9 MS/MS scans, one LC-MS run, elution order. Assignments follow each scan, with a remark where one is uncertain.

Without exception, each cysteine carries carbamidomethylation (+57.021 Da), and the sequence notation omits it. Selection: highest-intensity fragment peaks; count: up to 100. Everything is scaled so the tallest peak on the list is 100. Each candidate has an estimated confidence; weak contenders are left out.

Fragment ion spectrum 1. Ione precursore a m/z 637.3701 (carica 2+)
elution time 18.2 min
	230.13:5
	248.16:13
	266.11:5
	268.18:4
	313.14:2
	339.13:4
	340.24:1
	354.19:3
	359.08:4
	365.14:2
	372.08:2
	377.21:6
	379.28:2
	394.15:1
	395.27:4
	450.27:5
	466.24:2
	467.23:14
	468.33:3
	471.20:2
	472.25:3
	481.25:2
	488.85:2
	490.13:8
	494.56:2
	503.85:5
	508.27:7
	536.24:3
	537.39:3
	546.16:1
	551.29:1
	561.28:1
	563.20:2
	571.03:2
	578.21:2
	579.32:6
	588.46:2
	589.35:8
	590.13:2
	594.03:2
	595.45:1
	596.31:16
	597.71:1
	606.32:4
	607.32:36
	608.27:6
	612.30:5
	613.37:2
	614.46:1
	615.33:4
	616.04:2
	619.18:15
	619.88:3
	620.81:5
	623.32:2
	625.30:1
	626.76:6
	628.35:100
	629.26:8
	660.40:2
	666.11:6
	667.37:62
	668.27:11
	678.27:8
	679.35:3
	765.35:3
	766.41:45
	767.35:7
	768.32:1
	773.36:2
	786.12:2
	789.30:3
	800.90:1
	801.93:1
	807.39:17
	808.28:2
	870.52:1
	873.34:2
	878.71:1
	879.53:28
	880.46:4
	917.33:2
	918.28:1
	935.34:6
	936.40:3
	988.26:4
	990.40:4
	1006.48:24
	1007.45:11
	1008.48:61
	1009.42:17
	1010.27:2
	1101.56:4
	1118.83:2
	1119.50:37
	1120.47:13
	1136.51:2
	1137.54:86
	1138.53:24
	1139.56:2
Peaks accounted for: 628.35 [precursor-18^2], 1137.54 [y10], 667.37 [y6], 1008.48 [y9], 766.41 [y7], 1119.50 [b10], 607.32 [b5], 879.53 [y8], 1138.53 [y10 13C], 1006.48 [b9], 1009.42 [y9 13C], 807.39 [b7], 596.31 [y5], 467.23 [y4], 248.16 [b2-18], 1120.47 [b10 13C], 1007.45 [b9 13C], 668.27 [y6 13C], 589.35 [b5-18], 490.13 [b4-18], 678.27 [b6], 767.35 [y7 13C], 508.27 [b4], 377.21 [b3-18], 608.27 [b5 13C], 266.11 [b2], 450.27 [y4-17], 339.13 [y3], 880.46 [y8 13C], 268.18 [y2], 1101.56 [b10-18], 468.33 [y4 13C], 679.35 [b6 13C], 789.30 [b7-18], 660.40 [b6-18], 808.28 [b7 13C]
Top candidate: K[Label:13C(6)15N(2)]EELVAEQALK[Label:13C(6)15N(2)]
Chance of being right: 90%
Other possibilities: K[Label:13C(6)15N(2)]EELVAEQAIK[Label:13C(6)15N(2)], probability 10%
Elemental formula: C43[13C]12H96N10[15N]4O19 | Calculated monoisotopic mass: 1272.7260 Da | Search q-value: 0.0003

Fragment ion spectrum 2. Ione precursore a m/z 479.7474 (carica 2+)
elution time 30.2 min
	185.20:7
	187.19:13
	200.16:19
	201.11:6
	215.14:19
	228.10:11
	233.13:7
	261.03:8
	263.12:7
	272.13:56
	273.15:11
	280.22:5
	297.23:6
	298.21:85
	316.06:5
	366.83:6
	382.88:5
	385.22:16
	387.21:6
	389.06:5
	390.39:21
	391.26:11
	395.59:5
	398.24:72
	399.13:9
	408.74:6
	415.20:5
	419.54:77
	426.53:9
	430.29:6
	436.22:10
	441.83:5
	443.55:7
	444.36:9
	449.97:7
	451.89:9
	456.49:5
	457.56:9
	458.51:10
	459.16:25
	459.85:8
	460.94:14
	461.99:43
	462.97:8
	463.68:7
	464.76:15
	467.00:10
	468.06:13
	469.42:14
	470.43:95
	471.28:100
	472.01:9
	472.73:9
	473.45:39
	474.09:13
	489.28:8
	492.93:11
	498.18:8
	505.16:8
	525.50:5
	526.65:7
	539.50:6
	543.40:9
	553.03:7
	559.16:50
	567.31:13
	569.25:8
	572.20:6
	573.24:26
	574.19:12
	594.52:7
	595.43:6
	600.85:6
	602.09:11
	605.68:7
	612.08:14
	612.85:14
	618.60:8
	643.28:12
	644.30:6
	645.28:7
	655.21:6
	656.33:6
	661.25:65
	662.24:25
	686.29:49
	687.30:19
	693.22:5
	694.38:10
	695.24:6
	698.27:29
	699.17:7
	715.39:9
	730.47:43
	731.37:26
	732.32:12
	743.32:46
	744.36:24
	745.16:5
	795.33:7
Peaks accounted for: 470.43 [y4], 298.21 [y2], 398.24 [y7^2], 661.25 [b6], 698.27 [y6], 662.24 [b6 13C], 643.28 [b6-18], 569.25 [y5], 489.28 [b4], 261.03 [b2], 185.20 [y1], 795.33 [y7], 233.13 [a2], 699.17 [y6 13C], 644.30 [b6-18 13C], 280.22 [y2-18]
Top candidate: YPEVGDLR[Label:13C(6)15N(4)]
Chance of being right: 99%
Other possibilities: -
Elemental formula: C36[13C]6H65N7[15N]4O14 | Calculated monoisotopic mass: 957.4795 Da | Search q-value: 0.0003 | Source protein: Transmembrane protein 43 (TMEM43, Q9BTV4) | Location: 233-240

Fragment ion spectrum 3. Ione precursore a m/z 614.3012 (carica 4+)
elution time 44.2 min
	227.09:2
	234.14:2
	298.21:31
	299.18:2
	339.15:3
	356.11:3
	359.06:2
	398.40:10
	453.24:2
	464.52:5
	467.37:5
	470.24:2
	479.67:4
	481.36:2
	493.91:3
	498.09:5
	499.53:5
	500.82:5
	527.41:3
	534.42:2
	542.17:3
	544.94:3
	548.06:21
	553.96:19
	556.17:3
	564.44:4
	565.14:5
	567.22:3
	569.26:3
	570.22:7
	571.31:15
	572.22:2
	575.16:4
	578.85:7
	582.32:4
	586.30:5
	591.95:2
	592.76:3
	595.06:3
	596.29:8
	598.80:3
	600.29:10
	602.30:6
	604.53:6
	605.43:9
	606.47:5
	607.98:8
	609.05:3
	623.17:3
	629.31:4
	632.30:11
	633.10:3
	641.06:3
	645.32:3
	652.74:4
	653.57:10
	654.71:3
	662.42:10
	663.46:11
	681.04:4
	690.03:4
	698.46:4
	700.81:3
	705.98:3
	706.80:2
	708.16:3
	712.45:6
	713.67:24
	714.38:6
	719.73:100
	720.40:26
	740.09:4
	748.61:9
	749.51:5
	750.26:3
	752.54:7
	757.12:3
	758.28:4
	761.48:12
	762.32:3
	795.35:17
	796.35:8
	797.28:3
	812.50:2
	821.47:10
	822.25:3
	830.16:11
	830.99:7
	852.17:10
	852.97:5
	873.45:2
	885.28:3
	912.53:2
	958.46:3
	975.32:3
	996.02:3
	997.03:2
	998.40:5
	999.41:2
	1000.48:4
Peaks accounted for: 719.73 [b18^3], 298.21 [y2], 553.96 [y14^3 or b13^3], 795.35 [y7], 761.48 [y13^2], 632.30 [b10^2], 830.16 [y14^2], 653.57 [y11^2], 662.42 [b16^3], 748.61 [b12^2], 596.29 [y10^2], 569.26 [y5], 958.46 [y8], 339.15 [b3], 470.24 [y4]
Top candidate: R[Label:13C(6)15N(4)]GDFFYHSENPK[Label:13C(6)15N(2)]YPEVGDLR[Label:13C(6)15N(4)]
Chance of being right: 99%
Other possibilities: -
Elemental formula: C92[13C]18H156N20[15N]10O33 | Calculated monoisotopic mass: 2453.1758 Da | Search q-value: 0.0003 | Source protein: Transmembrane protein 43 (TMEM43, Q9BTV4) | Location: 221-240

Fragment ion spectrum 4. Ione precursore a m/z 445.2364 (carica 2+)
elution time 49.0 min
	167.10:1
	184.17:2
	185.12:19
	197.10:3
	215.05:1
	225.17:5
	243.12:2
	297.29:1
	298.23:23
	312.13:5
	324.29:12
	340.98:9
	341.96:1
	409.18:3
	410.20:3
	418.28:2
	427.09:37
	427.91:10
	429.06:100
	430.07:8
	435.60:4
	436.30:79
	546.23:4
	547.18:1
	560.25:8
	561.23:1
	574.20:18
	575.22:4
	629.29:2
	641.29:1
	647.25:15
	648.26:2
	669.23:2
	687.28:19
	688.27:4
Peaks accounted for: 436.30 [precursor-18^2], 427.09 [b4-18], 298.23 [y2], 185.12 [y1], 687.28 [b6-18], 574.20 [b5-18], 647.25 [y5], 324.29 [y5^2], 427.91 [b4-18 13C], 560.25 [y4], 225.17 [b2-18], 312.13 [b3-18], 688.27 [b6-18 13C], 575.22 [b5-18 13C], 243.12 [b2], 629.29 [y5-18], 648.26 [y5 13C], 561.23 [y4 13C]
Top candidate: ELSDFLR[Label:13C(6)15N(4)]
Chance of being right: 99%
Other possibilities: -
Elemental formula: C33[13C]6H62N6[15N]4O13 | Calculated monoisotopic mass: 888.4581 Da | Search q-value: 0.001

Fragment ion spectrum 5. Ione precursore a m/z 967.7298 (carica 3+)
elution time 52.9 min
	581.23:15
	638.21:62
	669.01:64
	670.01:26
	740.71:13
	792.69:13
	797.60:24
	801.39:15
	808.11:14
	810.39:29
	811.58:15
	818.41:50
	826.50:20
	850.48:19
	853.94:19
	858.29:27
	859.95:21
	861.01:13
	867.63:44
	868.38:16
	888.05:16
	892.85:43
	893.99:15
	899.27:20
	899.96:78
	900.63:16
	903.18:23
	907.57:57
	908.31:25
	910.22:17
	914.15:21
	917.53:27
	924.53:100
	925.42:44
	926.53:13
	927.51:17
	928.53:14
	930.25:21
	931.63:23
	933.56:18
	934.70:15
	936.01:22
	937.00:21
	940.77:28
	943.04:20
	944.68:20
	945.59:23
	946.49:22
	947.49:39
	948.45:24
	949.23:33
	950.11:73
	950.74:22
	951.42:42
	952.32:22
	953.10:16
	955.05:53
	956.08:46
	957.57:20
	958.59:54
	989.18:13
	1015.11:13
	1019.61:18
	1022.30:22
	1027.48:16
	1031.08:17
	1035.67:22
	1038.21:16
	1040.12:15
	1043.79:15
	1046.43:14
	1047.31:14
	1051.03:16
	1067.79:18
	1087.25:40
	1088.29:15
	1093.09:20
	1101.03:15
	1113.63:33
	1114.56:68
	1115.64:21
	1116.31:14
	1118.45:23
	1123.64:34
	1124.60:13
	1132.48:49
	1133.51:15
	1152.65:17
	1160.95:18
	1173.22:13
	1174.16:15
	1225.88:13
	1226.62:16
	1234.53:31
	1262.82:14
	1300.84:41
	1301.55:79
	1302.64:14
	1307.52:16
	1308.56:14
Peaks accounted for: 924.53 [b10], 638.21 [y6], 1132.48 [b21^2], 925.42 [b10 13C], 1087.25 [y10], 1234.53 [b23^2], 810.39 [b8], 858.29 [y8], 826.50 [b16^2], 1160.95 [b22^2], 1051.03 [b20^2], 1307.52 [y12], 581.23 [y5], 1088.29 [y10 13C], 811.58 [b8 13C], 801.39 [y7], 1308.56 [y12 13C], 1046.43 [y19^2]
Top candidate: [Dimethyl]-RGAYGGGYGGYDDYNGYNDGYGFGSDR
Chance of being right: 90%
Other possibilities: -
Elemental formula: C127H165N35O45 | Calculated monoisotopic mass: 2900.1699 Da | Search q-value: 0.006 | Source protein: Heterogeneous nuclear ribonucleoprotein H (HNRNPH1, P31943) | Location: 233-259

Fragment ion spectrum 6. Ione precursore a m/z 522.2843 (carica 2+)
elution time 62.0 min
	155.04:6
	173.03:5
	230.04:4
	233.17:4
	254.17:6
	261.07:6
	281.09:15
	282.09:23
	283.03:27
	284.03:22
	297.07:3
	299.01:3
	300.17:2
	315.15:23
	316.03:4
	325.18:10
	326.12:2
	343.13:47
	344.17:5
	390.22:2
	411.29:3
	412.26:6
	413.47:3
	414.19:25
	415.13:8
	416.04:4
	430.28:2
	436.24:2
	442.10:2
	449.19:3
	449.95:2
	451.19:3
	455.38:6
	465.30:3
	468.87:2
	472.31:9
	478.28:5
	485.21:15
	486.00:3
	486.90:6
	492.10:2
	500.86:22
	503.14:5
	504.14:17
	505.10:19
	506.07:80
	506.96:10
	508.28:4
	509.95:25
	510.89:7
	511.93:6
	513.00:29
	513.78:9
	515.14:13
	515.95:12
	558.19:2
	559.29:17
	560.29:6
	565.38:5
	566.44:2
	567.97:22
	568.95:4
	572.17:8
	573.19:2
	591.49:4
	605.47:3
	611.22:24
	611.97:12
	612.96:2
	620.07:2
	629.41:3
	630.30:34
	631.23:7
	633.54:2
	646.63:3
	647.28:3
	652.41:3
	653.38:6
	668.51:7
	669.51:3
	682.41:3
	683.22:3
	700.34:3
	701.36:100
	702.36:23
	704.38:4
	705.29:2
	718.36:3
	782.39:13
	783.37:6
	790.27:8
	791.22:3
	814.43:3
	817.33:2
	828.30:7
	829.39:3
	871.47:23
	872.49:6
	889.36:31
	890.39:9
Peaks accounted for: 701.36 [y6], 343.13 [b3], 889.36 [b8], 611.22 [b6-18], 315.15 [a3], 871.47 [b8-18], 702.36 [y6 13C], 515.14 [b5], 325.18 [b3-18], 890.39 [b8 13C], 155.04 [y1]
Top candidate: IQTGDNLFK[Label:13C(6)15N(2)]
Chance of being right: 45%
Other possibilities: other, probability 55%

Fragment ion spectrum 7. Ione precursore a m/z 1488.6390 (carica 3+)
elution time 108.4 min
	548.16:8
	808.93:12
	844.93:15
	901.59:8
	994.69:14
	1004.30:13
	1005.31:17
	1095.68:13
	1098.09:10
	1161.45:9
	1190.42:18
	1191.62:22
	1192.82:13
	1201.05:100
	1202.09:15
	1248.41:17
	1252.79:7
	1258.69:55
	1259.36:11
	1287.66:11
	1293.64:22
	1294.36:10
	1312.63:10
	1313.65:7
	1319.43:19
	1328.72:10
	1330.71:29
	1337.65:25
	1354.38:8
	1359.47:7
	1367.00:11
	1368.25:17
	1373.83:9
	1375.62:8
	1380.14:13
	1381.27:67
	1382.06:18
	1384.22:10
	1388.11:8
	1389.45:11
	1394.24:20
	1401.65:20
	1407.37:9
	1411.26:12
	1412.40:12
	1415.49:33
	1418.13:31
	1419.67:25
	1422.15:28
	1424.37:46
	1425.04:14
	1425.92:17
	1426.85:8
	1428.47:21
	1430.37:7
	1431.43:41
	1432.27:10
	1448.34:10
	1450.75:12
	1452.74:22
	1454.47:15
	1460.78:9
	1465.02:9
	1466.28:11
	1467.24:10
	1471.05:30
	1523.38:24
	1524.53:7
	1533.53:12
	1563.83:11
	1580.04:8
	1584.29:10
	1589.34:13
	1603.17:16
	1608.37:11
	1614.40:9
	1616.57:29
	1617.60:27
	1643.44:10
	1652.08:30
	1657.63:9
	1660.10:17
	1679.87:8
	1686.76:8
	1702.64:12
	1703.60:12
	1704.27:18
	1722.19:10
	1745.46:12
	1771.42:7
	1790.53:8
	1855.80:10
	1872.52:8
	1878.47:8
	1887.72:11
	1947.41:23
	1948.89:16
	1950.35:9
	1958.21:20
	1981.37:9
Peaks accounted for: 1201.05 [y20^2], 1381.27 [y24^2], 1258.69 [y21^2], 1424.37 [b26^2], 1431.43 [y11-17], 1415.49 [b26-18^2], 1652.08 [y30^2], 1616.57 [y13], 1617.60 [y13 13C], 1337.65 [y23^2], 1319.43 [y10], 1190.42 [y9], 1248.41 [b10], 1948.89 [b18], 1380.14 [b25-18^2], 1004.30 [y8], 808.93 [y13^2], 1745.46 [y31^2], 1533.53 [b13], 1466.28 [y26^2], 1294.36 [y22^2], 1432.27 [y11-17 13C], 1448.34 [y11], 1161.45 [b9], 1981.37 [y35^2], 1790.53 [b16], 1580.04 [y28^2], 548.16 [y4], 1430.37 [y11-18]
Top candidate: NQPYIDDEWSGLN[Deamidated]GLSSADPNSDWNAPAEEWGNWVDEER
Chance of being right: 80%
Other possibilities: NQPYIDDEWSGLNGLSSADPNSDWNAPAEEWGNWVDEER as its M+1 isotope, probability 15%
Source protein: Protein LYRIC (MTDH, Q86UE4) | Location: 371-409

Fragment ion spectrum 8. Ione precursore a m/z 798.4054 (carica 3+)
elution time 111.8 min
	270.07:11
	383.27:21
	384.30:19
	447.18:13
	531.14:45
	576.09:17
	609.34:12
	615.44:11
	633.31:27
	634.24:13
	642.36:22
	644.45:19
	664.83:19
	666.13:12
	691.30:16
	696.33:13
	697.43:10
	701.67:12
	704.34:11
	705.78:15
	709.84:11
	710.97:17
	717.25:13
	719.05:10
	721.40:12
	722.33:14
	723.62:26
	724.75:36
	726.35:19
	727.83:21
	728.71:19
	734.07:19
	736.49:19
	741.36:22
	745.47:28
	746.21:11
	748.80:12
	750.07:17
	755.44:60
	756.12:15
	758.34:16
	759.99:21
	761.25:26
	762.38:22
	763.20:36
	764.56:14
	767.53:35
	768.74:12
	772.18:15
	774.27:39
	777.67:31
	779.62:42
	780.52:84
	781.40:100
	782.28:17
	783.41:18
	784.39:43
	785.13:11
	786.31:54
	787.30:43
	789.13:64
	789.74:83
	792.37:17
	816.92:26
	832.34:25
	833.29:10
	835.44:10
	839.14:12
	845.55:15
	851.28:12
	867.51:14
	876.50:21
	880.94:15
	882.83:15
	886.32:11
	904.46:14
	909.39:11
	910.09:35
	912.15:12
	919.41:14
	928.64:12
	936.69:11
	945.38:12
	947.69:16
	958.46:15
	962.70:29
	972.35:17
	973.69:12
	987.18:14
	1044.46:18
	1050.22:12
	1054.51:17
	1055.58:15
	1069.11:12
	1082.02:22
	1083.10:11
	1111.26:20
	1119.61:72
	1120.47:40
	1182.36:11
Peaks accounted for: 781.40 [b13^2], 779.62 [b6], 724.75 [b12^2], 633.31 [y5], 816.92 [b14^2], 761.25 [y6], 832.34 [y7], 576.09 [y4], 880.94 [b15^2], 634.24 [y5 13C], 447.18 [y3], 1050.22 [y18^2], 945.38 [y8], 833.29 [y7 13C]
Top candidate: FFLEEIQLGEELLAQGEYEK[Label:13C(6)15N(2)]
Chance of being right: 90%
Other possibilities: -
Elemental formula: C104[13C]6H165N21[15N]2O36 | Calculated monoisotopic mass: 2392.1930 Da | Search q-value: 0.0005 | Source protein: Mitochondrial import receptor subunit TOM20 homolog (TOMM20, Q15388) | Location: 69-88

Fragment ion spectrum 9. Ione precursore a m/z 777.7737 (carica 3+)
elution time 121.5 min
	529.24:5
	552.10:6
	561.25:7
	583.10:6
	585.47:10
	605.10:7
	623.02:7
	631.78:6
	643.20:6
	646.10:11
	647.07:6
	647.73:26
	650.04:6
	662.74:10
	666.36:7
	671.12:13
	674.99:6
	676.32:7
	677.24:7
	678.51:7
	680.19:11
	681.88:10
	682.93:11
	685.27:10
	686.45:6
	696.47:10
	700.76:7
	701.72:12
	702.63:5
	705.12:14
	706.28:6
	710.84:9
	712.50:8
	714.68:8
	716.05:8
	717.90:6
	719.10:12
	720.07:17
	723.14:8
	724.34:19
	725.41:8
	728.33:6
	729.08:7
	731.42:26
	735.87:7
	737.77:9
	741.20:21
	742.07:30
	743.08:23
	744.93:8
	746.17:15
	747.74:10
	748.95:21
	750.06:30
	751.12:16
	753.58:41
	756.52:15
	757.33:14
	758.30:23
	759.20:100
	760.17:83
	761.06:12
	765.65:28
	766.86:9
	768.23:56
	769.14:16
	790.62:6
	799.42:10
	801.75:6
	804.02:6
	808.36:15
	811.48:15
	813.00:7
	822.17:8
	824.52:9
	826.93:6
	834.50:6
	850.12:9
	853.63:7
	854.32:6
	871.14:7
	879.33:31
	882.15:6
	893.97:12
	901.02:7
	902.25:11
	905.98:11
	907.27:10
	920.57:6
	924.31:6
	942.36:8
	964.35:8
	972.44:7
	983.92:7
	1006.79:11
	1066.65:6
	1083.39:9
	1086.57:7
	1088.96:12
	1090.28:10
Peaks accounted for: 753.58 [b15-18^2], 741.20 [b7], 808.36 [y8], 1088.96 [b22^2], 682.93 [y14^2], 680.19 [y6], 907.27 [y9], 552.10 [y4], 854.32 [b8], 529.24 [b5]
Top candidate: IDNSVLVLIVGLSTVGAGAYAYK[Label:13C(6)15N(2)]
Chance of being right: 70%
Other possibilities: other, probability 30%

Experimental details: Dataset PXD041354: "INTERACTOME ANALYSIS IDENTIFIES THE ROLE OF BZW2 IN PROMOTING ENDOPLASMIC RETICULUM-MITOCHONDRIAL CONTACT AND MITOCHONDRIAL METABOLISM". The sample was sourced from Homo sapiens. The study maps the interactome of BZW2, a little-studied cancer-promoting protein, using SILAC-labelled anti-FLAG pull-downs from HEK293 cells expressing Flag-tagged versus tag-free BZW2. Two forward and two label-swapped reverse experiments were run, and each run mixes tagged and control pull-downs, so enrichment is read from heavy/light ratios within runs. Sample details: strain: HEK293; material: cells; genotype: stable BZW2 expression; extract: anti-FLAG immunoprecipitation. Proteins were cut into peptides with trypsin. Mass spectrometer: Orbitrap Fusion. Fragmentation method: CID. Low-resolution MS/MS; allow 0.5 m/z on fragment masses.